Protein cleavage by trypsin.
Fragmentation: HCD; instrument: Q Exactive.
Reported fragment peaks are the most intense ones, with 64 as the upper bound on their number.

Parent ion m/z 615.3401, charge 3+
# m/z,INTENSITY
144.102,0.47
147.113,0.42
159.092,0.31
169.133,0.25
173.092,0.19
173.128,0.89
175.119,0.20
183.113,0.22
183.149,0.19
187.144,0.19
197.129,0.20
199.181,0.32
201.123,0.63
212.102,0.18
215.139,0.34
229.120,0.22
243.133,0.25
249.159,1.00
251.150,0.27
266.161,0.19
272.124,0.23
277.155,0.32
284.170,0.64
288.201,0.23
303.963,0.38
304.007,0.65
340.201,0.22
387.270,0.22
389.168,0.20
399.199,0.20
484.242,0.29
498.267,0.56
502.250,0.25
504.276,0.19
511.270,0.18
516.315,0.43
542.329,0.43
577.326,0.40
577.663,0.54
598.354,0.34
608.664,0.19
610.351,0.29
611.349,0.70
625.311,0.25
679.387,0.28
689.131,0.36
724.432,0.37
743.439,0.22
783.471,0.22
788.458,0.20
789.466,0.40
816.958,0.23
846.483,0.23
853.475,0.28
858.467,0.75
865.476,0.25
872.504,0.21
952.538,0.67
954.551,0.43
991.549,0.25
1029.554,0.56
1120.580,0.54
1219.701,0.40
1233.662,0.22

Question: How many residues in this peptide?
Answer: It contains 17 residues.

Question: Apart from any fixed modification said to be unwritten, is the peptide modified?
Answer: No, none.

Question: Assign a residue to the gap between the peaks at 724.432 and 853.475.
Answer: Here the gap is 129.043, a match for glutamate (E) with its residue mass of 129.043.

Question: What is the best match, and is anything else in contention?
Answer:
1. GGPYLHPVGLELLVDHK	confident

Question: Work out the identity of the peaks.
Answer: {"147.113": "y1", "212.102": "b3", "266.161": "y2-H2O", "284.170": "y2", "399.199": "y3", "498.267": "y4", "577.326": "y15³⁺", "577.663": "y15³⁺ 13C", "610.351": "y11²⁺", "611.349": "y5", "625.311": "b6", "724.432": "y6", "816.958": "y14²⁺", "853.475": "y7", "865.476": "y15²⁺", "1120.580": "b11", "1219.701": "y11", "1233.662": "b12"}